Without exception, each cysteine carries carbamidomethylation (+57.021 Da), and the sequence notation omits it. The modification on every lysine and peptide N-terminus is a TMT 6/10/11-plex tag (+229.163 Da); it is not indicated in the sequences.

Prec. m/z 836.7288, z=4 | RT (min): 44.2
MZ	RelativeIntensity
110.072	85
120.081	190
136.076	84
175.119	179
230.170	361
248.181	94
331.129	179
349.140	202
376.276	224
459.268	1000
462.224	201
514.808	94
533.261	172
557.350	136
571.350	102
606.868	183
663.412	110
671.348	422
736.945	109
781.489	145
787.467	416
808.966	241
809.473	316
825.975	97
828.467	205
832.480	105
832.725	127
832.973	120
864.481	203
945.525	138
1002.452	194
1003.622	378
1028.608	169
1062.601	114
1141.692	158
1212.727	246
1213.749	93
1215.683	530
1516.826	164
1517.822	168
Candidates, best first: {"ETTYYDVLGVKPN[Deamidated]ATQEELKK": "20%", "ETTYYDVLGVKPNATQ[Deamidated]EELKK": "5%"}
Peak labels for the first candidate: y1 376.276; y10^2+ 808.966; y15^3+ 781.489; b6 1002.452; b11^2+ 864.481; y12-17^2+ 1028.608; p-17^4+ 832.480; imm(Y) 136.076; whole tag 230.170; y10^2+ 13C 809.473; p-17^4+ 13C 832.725; p-17^4+ 13C2 832.973

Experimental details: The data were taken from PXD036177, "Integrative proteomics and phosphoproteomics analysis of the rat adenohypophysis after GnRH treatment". Organism: Rattus norvegicus. Experimental condition: material: adenohypophysis; multiplexed conditions: negative control and GnRH (gonadorelin) treated. The peptides result from digestion with trypsin. Instrument used: Q Exactive HF. Fragmentation used: HCD.